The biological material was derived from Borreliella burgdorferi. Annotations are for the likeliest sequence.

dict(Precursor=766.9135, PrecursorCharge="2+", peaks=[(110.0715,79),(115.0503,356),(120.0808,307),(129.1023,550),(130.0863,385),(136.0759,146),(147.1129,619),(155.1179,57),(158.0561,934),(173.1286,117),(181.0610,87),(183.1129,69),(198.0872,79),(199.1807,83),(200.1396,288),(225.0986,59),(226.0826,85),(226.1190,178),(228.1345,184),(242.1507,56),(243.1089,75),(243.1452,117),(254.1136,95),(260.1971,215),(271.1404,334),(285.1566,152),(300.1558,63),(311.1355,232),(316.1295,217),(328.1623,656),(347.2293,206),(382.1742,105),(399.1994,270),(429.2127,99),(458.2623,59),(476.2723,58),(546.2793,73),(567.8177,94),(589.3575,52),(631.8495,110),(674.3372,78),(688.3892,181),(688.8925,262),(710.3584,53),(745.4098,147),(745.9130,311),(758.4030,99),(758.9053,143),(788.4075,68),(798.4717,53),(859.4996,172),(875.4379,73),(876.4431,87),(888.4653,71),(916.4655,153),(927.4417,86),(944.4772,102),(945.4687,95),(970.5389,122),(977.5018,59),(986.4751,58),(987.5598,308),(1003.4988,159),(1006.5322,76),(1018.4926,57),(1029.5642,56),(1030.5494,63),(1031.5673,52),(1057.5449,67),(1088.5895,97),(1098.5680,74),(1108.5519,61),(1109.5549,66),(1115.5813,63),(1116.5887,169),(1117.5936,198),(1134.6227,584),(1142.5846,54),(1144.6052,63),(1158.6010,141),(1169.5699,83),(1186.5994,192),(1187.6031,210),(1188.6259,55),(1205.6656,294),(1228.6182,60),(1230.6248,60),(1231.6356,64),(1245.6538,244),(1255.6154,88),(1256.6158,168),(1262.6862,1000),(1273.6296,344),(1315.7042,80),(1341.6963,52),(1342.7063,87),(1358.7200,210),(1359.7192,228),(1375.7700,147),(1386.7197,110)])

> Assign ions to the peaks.
mz,ion
147.1129,y1
260.1971,y2
347.2293,y3
476.2723,y4
589.3575,y5
859.4996,y7
987.5598,y8
1134.6227,y9
567.8177,y9++
1205.6656,y10
1262.6862,y11
631.8495,y11++
1375.7700,y12
688.3892,y12++
1057.5449,b9
1273.6296,b11
129.1023,y1-H2O
130.0863,y1-NH3
458.2623,y4-H2O
970.5389,y8-NH3
1117.5936,y9-NH3
1245.6538,y11-NH3
927.4417,b8-NH3
1169.5699,b10-NH3
1255.6154,b11-H2O
300.1558,a3
758.4030,p-NH3++
242.1507,int. LGA
243.1089,int. QN
546.2793,int. FQNR
120.0808,immonium F
688.8925,y12++ isotope
758.9053,p-NH3++ isotope

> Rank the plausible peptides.
  [+42.0106]-N[+0.9840]LGAFQNRLESIK	probable, 90%